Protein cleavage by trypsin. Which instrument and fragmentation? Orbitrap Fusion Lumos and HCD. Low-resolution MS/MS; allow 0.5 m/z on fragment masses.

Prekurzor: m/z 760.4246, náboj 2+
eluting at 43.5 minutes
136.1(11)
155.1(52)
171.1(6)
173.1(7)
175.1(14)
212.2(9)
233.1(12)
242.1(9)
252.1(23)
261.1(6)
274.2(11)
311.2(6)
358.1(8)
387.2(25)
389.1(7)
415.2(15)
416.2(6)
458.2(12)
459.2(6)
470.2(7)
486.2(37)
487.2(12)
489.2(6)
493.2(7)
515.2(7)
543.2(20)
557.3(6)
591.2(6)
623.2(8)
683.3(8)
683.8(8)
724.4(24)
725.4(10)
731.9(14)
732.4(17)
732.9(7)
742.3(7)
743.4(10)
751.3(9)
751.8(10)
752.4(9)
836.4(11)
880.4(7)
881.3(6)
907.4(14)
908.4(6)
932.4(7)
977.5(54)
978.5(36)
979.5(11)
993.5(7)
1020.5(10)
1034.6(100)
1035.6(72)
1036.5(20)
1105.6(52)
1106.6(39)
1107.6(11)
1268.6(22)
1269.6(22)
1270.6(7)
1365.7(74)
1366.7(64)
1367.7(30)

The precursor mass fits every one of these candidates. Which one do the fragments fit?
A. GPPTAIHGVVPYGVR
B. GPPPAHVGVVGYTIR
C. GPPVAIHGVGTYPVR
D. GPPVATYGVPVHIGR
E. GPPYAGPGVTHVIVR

The answer is E. Counting the matched b and y ions gives 10 for A, 9 for B, 10 for C, 9 for D and 19 for E.

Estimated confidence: 99%
Fragment annotation:
- imm. Y, 136.1
- b2, 155.1
- y1, 175.1
- b3, 252.1
- y2, 274.2
- y3, 387.2
- b4, 415.2
- a5, 458.2
- b5 or y4, 486.2
- y9(2+), 489.2
- a6, 515.2
- b6, 543.2
- y13(2+), 683.8
- y6, 724.4
- y6 M+1, 725.4
- y14(2+), 732.4
- parent-H2O(2+), 751.3
- y9, 977.5
- y9 M+1, 978.5
- y10, 1034.6
- y10 M+1, 1035.6
- y11, 1105.6
- y11 M+1, 1106.6
- y12, 1268.6
- y12 M+1, 1269.6
- y13, 1365.7
- y13 M+1, 1366.7